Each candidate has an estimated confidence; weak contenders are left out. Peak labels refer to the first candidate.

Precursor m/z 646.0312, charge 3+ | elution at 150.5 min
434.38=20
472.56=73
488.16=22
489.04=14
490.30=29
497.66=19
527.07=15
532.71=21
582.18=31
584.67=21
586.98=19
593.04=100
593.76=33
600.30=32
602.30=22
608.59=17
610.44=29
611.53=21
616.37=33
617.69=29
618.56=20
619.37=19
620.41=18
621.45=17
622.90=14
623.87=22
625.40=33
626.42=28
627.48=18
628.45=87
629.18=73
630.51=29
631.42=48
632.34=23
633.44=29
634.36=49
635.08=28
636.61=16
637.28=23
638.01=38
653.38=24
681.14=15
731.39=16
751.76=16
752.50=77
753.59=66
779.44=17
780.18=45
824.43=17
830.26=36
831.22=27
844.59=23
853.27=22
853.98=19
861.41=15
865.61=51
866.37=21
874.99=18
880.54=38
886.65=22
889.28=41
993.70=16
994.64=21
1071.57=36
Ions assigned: b9^2 472.56; y4 490.30; b11^2 593.04; b6-18 616.37; b6 634.36; y5 653.38; b7 731.39; y6 752.50; y7 865.61; b16-18^2 886.65; b10 1071.57
Leading candidate: [Carbamidomethyl]-TGAFSIPVIQIVYETLK [medium, 65%]

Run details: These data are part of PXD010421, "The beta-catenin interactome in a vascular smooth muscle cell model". In terms of species, the sample is from Rattus norvegicus. Sample conditions: strain: A10 (ATCC CRL-1476); material: aortic vascular smooth muscle cells; medium: high glucose DMEM with 10% fetal bovine serum; treatment: rabbit serum control pull-down; extract: immunoprecipitate eluate. Cleavage enzyme: trypsin. The peptide ions were fragmented by CID; the mass spectrometer was LTQ Orbitrap Elite. Fragment m/z values are accurate only to about 0.5.